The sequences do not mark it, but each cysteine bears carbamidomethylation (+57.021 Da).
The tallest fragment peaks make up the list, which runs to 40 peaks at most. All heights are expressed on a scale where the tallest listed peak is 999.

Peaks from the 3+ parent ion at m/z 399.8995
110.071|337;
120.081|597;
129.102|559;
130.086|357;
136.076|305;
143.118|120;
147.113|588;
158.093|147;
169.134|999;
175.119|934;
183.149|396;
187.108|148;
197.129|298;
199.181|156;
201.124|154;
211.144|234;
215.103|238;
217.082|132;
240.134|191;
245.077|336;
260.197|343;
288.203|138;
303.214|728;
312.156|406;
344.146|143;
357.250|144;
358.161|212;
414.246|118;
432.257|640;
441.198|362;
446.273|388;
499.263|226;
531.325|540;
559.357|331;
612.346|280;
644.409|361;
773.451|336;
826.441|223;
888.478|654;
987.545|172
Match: LPVDELVEKR (about even); IPVDELVEKR (about even)
Peaks accounted for (first sequence): [(175.119, "y(1)"), (303.214, "y(2)"), (432.257, "y(3)"), (531.325, "y(4)"), (644.409, "y(5)"), (773.451, "y(6)"), (888.478, "y(7)"), (987.545, "y(8)"), (211.144, "b(2)"), (158.093, "y(1)-NH3"), (414.246, "y(3)-H2O"), (183.149, "a(2)"), (312.156, "int PVD"), (344.146, "int VDE"), (358.161, "int DEL"), (441.198, "int PVDE")]

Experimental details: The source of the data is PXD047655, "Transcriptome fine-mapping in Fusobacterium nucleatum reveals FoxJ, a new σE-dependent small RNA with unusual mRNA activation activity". Taxon: Fusobacterium nucleatum subsp. nucleatum ATCC 23726. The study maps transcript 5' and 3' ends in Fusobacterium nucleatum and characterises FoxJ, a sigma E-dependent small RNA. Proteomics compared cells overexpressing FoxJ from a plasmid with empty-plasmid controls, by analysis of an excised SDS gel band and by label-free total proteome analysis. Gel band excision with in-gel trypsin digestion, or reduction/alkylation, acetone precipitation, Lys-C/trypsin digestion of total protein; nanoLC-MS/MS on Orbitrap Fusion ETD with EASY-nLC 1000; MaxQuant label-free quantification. Sample conditions: strain: ATCC 23726; material: cells; genome: NZ_CP028109.1. For digestion, trypsin was used. Tandem mass spectra were obtained on Orbitrap Fusion by means of HCD fragmentation.